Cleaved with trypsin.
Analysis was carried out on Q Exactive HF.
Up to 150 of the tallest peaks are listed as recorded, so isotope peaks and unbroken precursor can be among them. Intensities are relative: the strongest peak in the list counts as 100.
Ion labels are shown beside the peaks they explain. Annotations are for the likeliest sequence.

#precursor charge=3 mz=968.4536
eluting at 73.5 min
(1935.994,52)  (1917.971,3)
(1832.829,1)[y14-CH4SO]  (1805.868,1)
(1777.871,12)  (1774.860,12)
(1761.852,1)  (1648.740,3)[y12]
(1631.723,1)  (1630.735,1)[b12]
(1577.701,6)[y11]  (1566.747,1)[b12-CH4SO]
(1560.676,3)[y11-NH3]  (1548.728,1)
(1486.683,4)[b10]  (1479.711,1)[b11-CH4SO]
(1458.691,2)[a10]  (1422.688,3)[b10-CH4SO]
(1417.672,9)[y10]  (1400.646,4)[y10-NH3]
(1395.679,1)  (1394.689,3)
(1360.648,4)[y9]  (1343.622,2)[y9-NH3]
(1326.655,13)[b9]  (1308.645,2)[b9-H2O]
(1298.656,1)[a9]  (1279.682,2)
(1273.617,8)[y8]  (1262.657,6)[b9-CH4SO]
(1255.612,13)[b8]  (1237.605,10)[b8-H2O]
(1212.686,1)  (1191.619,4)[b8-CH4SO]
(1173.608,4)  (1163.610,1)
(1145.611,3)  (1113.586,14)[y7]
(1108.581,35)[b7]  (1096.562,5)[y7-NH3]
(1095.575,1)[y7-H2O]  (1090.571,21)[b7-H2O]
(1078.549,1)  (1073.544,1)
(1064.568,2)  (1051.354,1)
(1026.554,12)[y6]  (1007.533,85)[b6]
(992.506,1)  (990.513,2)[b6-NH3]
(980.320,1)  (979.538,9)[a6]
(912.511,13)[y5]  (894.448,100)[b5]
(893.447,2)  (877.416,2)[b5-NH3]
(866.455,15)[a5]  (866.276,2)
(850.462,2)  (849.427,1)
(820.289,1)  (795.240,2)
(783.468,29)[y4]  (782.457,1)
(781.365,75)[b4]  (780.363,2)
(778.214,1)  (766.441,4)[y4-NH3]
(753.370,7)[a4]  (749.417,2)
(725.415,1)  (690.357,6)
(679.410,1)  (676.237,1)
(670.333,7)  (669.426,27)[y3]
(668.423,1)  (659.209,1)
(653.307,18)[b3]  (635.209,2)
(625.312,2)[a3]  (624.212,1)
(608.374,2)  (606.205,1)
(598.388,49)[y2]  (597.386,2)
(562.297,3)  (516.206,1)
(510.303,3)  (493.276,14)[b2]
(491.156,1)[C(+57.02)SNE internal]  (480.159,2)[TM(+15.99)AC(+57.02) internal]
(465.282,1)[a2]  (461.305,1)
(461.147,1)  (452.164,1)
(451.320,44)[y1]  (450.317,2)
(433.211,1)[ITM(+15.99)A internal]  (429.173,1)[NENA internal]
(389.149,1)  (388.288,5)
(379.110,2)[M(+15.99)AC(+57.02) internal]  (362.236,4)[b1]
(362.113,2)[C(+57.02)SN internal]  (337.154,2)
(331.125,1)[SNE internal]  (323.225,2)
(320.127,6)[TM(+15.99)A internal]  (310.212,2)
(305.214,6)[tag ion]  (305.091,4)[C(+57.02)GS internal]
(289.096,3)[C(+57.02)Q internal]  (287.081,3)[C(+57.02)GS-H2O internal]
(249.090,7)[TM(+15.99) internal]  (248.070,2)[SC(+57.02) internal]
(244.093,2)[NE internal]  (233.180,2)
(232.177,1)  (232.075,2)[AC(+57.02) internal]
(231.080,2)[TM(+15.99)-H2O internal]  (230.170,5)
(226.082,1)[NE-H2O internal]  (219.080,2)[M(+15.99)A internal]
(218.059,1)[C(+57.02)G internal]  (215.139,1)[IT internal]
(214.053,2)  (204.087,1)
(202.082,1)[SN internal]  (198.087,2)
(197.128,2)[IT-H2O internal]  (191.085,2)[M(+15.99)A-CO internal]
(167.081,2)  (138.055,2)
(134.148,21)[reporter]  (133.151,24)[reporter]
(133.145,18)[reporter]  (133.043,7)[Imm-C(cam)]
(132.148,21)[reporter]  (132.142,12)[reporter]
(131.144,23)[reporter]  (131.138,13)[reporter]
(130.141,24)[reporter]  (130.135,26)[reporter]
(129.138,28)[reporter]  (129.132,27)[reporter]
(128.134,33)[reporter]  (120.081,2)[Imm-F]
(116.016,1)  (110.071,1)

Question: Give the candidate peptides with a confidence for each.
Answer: (+304.21)-GMC(+57.02)QLITM(+15.99)AC(+57.02)GSC(+57.02)SNENAFK(+304.21)
Certainty: firm, 99%

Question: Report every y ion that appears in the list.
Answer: y1, y2, y3, y4, y5, y6, y7, y8, y9, y10, y11 and y12.